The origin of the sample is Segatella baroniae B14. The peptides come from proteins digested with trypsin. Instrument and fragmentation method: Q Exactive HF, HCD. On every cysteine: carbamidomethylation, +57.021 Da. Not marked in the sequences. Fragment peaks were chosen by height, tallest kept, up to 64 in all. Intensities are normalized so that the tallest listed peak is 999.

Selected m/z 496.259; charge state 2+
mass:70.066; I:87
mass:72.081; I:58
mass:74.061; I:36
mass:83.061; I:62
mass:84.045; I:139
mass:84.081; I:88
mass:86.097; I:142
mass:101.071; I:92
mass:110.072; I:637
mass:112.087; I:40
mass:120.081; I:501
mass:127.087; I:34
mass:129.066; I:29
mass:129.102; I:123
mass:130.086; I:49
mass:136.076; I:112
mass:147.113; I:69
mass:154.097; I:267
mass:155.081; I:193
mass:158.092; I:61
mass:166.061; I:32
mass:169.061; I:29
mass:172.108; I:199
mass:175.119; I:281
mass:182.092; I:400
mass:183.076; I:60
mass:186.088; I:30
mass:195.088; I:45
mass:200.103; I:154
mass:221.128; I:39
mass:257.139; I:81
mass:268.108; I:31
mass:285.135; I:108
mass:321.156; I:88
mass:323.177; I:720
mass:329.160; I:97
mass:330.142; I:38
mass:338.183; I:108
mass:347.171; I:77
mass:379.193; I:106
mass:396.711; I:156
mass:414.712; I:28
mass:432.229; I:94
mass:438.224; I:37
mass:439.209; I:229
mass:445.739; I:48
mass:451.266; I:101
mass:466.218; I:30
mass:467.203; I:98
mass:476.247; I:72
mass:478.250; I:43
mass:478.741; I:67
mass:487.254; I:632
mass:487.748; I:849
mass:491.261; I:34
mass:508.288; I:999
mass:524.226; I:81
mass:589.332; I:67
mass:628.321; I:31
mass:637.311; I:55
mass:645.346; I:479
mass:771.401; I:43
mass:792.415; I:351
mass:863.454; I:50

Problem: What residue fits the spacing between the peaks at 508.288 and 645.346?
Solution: Peak-to-peak difference 137.058; matches histidine (H), residue mass 137.059.

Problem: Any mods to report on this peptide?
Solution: No, there is none to report.

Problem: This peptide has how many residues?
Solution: It has 8 residues.

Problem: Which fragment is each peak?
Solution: 508.288: y(4) | 487.748: p-17^2+ | 323.177: y(5)^2+ | 110.072: imm(H) | 487.254: p-18^2+ | 120.081: imm(F) | 645.346: y(5) | 182.092: b(2)-18 | 792.415: y(6) | 175.119: y(1) | 172.108: a(2) | 396.711: y(6)^2+ | 200.103: b(2) | 86.097: imm(L/I) | 84.045: imm(Q-17) | 136.076: imm(Y) | 338.183: y(2) | 285.135: int(FH) | 451.266: y(3) | 467.203: b(4)-17 | 329.160: b(3)-18 | 432.229: y(7)^2+ | 101.071: a(1) | 321.156: y(2)-17 | 257.139: int(FH-28) | 524.226: b(5)-17 | 347.171: b(3) | 158.092: y(1)-17 | 183.076: b(2)-17 | 637.311: b(6)-17 | 863.454: y(7) | 195.088: int(HG) | 112.087: imm(R-17) | 330.142: b(3)-17 | 491.261: y(4)-17 | 628.321: y(5)-17 | 466.218: b(4)-18

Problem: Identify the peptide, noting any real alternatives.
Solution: QAFHGLYR
Match confidence: confident